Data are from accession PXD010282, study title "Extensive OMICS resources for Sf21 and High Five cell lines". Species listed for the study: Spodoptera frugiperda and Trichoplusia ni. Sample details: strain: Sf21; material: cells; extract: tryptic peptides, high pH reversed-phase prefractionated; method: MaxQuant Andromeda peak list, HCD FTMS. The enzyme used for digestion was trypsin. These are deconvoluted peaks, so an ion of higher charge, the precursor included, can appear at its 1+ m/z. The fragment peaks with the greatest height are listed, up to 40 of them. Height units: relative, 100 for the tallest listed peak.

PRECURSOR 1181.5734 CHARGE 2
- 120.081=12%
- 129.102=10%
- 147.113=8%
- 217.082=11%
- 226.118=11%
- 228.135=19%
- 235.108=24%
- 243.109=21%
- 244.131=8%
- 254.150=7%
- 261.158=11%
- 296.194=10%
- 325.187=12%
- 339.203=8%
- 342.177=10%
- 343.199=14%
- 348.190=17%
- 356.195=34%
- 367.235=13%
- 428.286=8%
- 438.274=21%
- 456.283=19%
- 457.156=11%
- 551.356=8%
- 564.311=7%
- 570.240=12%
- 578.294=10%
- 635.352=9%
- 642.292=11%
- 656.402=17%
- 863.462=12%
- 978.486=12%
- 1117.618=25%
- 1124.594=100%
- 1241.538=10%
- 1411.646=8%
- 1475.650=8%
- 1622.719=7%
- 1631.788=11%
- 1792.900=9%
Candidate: INQVATLFGLAEFNSDM(+15.99)FSNK
ID confidence: 90%
Elemental formula: C105H160N26O34S
Theoretical neutral mass: 2361.1311 Da
Precursor error: +0.5 ppm
Share of listed intensity explained: 31%
Cleavages seen: 8 of 20
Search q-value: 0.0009
Measured neutral mass: 2361.132 Da
Specificity: one end was not made by the enzyme
Ion assignments:
- 120.081=12% = immonium F
- 129.102=10% = y1-H2O
- 147.113=8% = y1
- 217.082=11% = ?
- 226.118=11% = ?
- 228.135=19% = b2
- 235.108=24% = ?
- 243.109=21% = ?
- 244.131=8% = y2-NH3
- 254.150=7% = ?
- 261.158=11% = y2
- 296.194=10% = ?
- 325.187=12% = ?
- 339.203=8% = ?
- 342.177=10% = int(NQV)
- 343.199=14% = ?
- 348.190=17% = y3
- 356.195=34% = b3
- 367.235=13% = ?
- 428.286=8% = ?
- 438.274=21% = ?
- 456.283=19% = ?
- 457.156=11% = ?
- 551.356=8% = ?
- 564.311=7% = ?
- 570.240=12% = ?
- 578.294=10% = y5-CH4SO
- 635.352=9% = ?
- 642.292=11% = y5
- 656.402=17% = ?
- 863.462=12% = ?
- 978.486=12% = ?
- 1117.618=25% = ?
- 1124.594=100% = ?
- 1241.538=10% = y11-CH4SO
- 1411.646=8% = y13-CH4SO
- 1475.650=8% = y13
- 1622.719=7% = y14
- 1631.788=11% = ?
- 1792.900=9% = ?